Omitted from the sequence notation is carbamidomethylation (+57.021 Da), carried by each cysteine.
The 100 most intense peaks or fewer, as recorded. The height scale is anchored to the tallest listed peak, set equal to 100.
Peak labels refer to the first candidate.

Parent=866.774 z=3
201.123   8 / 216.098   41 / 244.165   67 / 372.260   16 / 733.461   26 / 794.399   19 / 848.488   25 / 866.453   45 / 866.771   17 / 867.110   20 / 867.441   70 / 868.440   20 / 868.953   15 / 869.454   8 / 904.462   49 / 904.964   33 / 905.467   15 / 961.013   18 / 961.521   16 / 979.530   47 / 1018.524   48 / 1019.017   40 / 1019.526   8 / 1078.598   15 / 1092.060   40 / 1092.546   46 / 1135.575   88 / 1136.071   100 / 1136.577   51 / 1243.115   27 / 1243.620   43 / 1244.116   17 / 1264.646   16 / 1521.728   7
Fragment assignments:
- y2 +PK, 244.165
- y3 +K, 372.260
- y6 +FTL, 733.461
- y7 +D, 848.488
- y8 +M, 979.530
- y9 +V, 1078.598
- y11 +GE, 1264.646
- y15++, 868.953
- y16++ +A, 904.462
- y17++ +I, 961.013
- y18++ +D, 1018.524
- y19++ +F, 1092.060
- y20++ +S, 1135.575
- y22++ +SQ, 1243.115
- b2 +IS, 201.123
- precursor+++, 866.771
- int SQ, 216.098
- precursor+++ iso1, 867.110
- y15++ iso1, 869.454
- y16++ iso1, 904.964
- y16++ iso2, 905.467
- y17++ iso1, 961.521
- y18++ iso1, 1019.017
- y18++ iso2, 1019.526
- y20++ iso1, 1136.071
- y20++ iso2, 1136.577
- y22++ iso1, 1243.620
- y22++ iso2, 1244.116
Suggested sequence: ISQSFDIASKEQGEVMDFTLKPK
Match confidence: 99%
Chemical formula: C115H184N28O38S | Share of listed intensity explained: 82% | Bond coverage: 15 of 22 | Source protein: Outer-membrane lipoprotein carrier protein (lolA, Q88FS9) | Protein positions: 123-145 | Organism: Pseudomonas putida | Order taken from the database: S9-Q12, G13-E14, F18-L20, P22-K23

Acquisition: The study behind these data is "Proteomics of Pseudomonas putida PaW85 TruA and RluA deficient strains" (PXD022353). The sample was obtained from Pseudomonas putida KT2440. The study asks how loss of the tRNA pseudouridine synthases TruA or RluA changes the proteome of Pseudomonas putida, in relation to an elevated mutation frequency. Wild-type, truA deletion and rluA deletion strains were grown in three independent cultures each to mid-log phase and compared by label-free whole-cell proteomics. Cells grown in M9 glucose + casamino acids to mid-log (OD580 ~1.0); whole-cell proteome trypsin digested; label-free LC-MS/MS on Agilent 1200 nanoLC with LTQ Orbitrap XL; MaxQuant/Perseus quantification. Recorded for this sample: strain: PaW85 (KT2440 isogenic); material: whole cells; genotype: wild type; medium: M9 glucose + casamino acids; time: mid-log phase. Digested with trypsin. MS/MS acquired on LTQ Orbitrap XL.